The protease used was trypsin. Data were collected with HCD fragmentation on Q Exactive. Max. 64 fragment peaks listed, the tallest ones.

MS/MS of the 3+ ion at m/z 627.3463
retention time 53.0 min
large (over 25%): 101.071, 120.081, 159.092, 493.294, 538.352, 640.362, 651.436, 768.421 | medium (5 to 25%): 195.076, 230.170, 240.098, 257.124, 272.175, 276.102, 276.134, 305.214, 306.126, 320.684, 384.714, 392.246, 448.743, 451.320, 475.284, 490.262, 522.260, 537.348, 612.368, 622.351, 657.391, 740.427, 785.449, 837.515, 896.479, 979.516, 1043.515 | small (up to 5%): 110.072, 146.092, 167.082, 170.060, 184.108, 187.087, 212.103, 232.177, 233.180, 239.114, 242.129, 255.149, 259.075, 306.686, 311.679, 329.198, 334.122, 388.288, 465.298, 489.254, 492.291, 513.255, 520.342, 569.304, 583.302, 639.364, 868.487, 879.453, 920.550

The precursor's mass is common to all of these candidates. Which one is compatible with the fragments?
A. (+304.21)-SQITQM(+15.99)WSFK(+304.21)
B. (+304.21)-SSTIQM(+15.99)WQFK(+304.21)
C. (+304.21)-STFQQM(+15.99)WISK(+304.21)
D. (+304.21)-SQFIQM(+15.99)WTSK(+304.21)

C - (+304.21)-STFQQM(+15.99)WISK(+304.21). A count of matched b and y ions gives 2 for A, 2 for B, 10 for C and 3 for D.

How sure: 99%
Matched peaks: 101.071 -> imm(Q), 120.081 -> imm(F), 159.092 -> imm(W), 257.124 -> internal QQ, 276.102 -> internal QM(+15.99), 276.134 -> internal FQ, 305.214 -> cleaved tag, 306.126 -> internal M(+15.99)W-CO, 334.122 -> internal M(+15.99)W, 392.246 -> b1, 451.320 -> y1, 465.298 -> a2, 475.284 -> b2-H2O, 493.294 -> b2, 520.342 -> y2-H2O, 538.352 -> y2, 612.368 -> a3, 622.351 -> b3-H2O, 640.362 -> b3, 651.436 -> y3, 740.427 -> a4, 768.421 -> b4, 837.515 -> y4, 868.487 -> a5, 879.453 -> b5-NH3, 896.479 -> b5, 920.550 -> y5-CH4SO, 979.516 -> b6-CH4SO, 1043.515 -> b6